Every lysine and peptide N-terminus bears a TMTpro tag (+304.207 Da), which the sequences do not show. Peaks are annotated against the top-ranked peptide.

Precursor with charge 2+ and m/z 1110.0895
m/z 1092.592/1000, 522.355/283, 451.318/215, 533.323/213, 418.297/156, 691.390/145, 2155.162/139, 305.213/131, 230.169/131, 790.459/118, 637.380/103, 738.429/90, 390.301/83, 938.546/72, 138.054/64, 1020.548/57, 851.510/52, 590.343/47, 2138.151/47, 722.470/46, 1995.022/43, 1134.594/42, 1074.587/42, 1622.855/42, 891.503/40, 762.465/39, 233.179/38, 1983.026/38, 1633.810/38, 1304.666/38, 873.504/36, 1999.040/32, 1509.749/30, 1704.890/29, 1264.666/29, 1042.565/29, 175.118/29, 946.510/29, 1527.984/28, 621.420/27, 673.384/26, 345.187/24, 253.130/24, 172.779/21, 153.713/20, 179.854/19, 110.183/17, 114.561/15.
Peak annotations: y1 +K (451.318) | y2 +A (522.355) | y3 +D (637.380) | y4 +T (738.429) | y5 +L (851.510) | y6 +S (938.546) | b1 +I (418.297) | b2 +N[Deamidated] (533.323) | b3 +G (590.343) | b4 +T (691.390) | b5 +V (790.459) | b6 +T (891.503) | b7 +E (1020.548) | b8 +N (1134.594) | y9-CH4SO (1264.666) | y13-CH4SO (1622.855) | b4-H2O (673.384) | b6-H2O (873.504) | b10-CH4SO (1304.666) | b13-CH4SO (1633.810) | a1 (390.301) | a5 (762.465) | intact tag (305.213)
Candidate: IN[Deamidated]GTVTENM[Oxidation]SLTDAK, 0.99
Mods: deamidation on N2 and oxidation on M9
Calculated mass: 2218.1648 Da
Explained intensity: 52%
Bond coverage: 14 of 14
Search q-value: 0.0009
Source protein: Tight junction protein 1 (Tjp1, P39447)
Protein positions: 232-246
Taxon: Mus musculus
Observed mass: 2218.164 Da

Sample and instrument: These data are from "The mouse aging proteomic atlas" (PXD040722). The material is from Mus musculus. Tissue pulverised in liquid nitrogen; whole-tissue lysate in Laemmli buffer or low-soluble fraction after SDS/water washes; S-Trap trypsin digestion, TMT16plex labelling, high-pH RP fractionation; nano-LC C18 on Orbitrap Fusion Lumos, positive DDA. Sample details: strain: C57BL/6J; genotype: wild type; mixed in run: ages 6, 15, 24 and 30 months. Peptides were produced with trypsin as the protease. MS instrument: Orbitrap Fusion Lumos.